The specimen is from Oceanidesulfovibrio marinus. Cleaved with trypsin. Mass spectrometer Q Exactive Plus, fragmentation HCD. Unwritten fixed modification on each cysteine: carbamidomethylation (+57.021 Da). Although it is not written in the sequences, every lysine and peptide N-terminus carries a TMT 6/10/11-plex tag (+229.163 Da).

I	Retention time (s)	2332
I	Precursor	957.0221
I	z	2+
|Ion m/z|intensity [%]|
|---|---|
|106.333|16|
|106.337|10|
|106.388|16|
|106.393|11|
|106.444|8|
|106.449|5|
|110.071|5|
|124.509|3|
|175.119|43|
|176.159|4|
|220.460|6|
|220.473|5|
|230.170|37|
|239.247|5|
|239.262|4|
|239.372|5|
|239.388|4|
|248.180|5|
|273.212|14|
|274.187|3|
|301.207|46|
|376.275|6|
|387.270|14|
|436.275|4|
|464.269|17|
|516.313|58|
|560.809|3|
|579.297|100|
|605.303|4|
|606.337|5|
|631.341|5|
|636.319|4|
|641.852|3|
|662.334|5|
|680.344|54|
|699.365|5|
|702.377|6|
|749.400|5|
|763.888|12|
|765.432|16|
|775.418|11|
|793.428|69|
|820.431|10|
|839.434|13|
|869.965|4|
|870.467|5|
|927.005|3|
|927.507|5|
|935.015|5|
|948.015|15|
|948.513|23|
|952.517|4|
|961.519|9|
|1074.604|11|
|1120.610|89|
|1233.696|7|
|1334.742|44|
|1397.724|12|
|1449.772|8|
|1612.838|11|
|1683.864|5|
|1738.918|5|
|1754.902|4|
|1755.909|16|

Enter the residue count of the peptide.
A total of 15 residues.

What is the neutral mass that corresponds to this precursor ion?
First m/z − 1.00728, then × 2: 1912.030 Da.

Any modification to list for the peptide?
No modifications to list.

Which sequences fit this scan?
AYDTIPAIHADELVR
Assignment confidence: 99%

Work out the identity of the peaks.
110.071: immonium H, 175.119: y1, 230.170: tag ion, 273.212: a1, 274.187: y2, 301.207: b1, 387.270: y3, 436.275: a2, 464.269: b2, 516.313: y4, 560.809: y10^2, 579.297: b3, 605.303: int PAIHAD, 606.337: b9^2, 631.341: y5, 641.852: b10^2, 662.334: b4-H2O, 680.344: b4, 699.365: b11^2, 702.377: y6, 763.888: b12^2, 765.432: a5, 775.418: b5-H2O, 793.428: b5, 820.431: b13^2, 839.434: y7, 869.965: b14^2, 870.467: b14^2 iso1, 948.015: precursor-H2O^2, 948.513: precursor-NH3^2, 952.517: y8, 961.519: b7, 1074.604: b8, 1120.610: y10, 1233.696: y11, 1334.742: y12, 1397.724: b11, 1449.772: y13, 1612.838: y14, 1738.918: b14

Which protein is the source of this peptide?
MBL fold metallo-hydrolase (E8L03_16055, A0ABX6NMV6), residues 350 to 364 (other genes whose proteins hold it: 1).